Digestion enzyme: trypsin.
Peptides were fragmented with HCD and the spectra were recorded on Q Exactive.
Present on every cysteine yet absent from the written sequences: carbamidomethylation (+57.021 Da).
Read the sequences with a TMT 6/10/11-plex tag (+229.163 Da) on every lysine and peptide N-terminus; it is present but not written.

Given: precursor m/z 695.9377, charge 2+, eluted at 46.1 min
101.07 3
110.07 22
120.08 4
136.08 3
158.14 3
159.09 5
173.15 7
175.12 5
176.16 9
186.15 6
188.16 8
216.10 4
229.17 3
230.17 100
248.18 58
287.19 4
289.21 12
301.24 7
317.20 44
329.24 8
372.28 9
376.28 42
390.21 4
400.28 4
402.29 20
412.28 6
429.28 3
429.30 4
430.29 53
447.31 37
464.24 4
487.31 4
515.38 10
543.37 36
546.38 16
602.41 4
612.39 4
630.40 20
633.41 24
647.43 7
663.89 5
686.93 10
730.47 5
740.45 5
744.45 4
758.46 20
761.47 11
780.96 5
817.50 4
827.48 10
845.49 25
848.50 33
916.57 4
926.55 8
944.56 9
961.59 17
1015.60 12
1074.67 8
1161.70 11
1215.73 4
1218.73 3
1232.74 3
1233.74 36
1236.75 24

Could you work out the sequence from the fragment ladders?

The precursor is at m/z 695.9377, its charge is 2+, and its neutral mass is 1389.861 Da.

From the C-terminus, the y series, with water plus one proton (19.018) as its origin:
y1 376.28: +357.26 = K(+229.16)
y2 447.31: +71.03 = A
y3 546.38: +99.07 = V
y4 633.41: +87.03 = S
y5 761.47: +128.06 = Q
y6 848.50: +87.03 = S
y7 961.59: +113.09 = L/I
y8 1074.67: +113.08 = L/I
Delta (MH+ - last y): 316.20 = S with the terminal +229.16

b ladder from the N-terminus, baseline proton = 1.007:
b1 317.20: +316.19 = S with the terminal +229.16
b2 430.29: +113.09 = L/I
b3 543.37: +113.08 = L/I
b4 630.40: +87.03 = S
b5 758.46: +128.06 = Q
b6 845.49: +87.03 = S
b7 944.56: +99.07 = V
b8 1015.60: +71.04 = A
Final b -> MH+ less water: 357.26 = K(+229.16)

With a calculated mass of 1389.860 Da, SLLSQSVAK is the matched peptide. The steps do not tell L from I, so the letters chosen there are not shown by the ladders.

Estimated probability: 0.99
Peak assignments:
376.28  y1+ +K
447.31  y2+ +A
546.38  y3+ +V
633.41  y4+ +S
761.47  y5+ +Q
848.50  y6+ +S
961.59  y7+ +L
1074.67  y8+ +L
317.20  b1+ +S
430.29  b2+ +L
543.37  b3+ +L
630.40  b4+ +S
758.46  b5+ +Q
845.49  b6+ +S
944.56  b7+ +V
1015.60  b8+ +A
429.30  y2-H2O+
744.45  y5-NH3+
412.28  b2-H2O+
612.39  b4-H2O+
740.45  b5-H2O+
827.48  b6-H2O+
926.55  b7-H2O+
289.21  a1+
402.29  a2+
515.38  a3+
602.41  a4+
730.47  a5+
817.50  a6+
916.57  a7+
686.93  parent-H2O++
216.10  int SQ
101.07  imm Q
230.17  cleaved tag